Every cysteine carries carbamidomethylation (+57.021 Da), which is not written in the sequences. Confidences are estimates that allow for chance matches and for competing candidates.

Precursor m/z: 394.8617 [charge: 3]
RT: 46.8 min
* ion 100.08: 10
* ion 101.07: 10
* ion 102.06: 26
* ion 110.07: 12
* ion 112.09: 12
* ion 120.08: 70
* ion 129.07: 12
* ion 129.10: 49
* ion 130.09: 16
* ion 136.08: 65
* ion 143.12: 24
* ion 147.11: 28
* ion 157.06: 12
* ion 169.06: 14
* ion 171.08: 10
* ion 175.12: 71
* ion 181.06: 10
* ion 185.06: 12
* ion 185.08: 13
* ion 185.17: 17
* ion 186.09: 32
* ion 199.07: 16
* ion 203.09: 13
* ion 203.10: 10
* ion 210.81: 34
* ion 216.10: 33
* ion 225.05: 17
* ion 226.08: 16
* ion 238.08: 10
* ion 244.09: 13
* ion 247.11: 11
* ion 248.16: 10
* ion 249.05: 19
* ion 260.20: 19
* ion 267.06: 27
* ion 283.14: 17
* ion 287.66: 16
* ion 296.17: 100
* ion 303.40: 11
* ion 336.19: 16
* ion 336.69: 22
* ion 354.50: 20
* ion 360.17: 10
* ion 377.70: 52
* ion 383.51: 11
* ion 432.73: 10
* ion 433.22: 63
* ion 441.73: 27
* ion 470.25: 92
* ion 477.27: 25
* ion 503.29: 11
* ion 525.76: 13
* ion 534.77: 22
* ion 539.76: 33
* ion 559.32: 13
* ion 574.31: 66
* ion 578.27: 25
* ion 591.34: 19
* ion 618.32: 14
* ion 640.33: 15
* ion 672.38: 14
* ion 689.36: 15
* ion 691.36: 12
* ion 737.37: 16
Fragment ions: y1 = 175.12, y4 = 591.34, y4++ = 296.17, y5++ = 377.70, y6++ = 441.73, y7++ = 470.25, y8++ = 534.77, b2 = 244.09, y4-NH3 = 574.31, y4-NH3++ = 287.66, y5-NH3 = 737.37, y6-NH3++ = 433.22, y8-H2O++ = 525.76, b2-H2O = 226.08, a2 = 216.10, internal GQ = 186.09, immonium Q = 101.07, immonium E = 102.06, immonium R-NH3 = 112.09, immonium Y = 136.08
Best candidate: NEGQYPYRR (99%)
Formula: C51H75N17O16 | Precursor error: +4.6 ppm | Species: Drosophila melanogaster | Measured neutral mass: 1181.563 Da | Residues whose order the peaks leave open: P6-R8

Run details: Material from Drosophila melanogaster was analysed. Proteins were subjected to digestion with trypsin. Precursor fragmentation: HCD.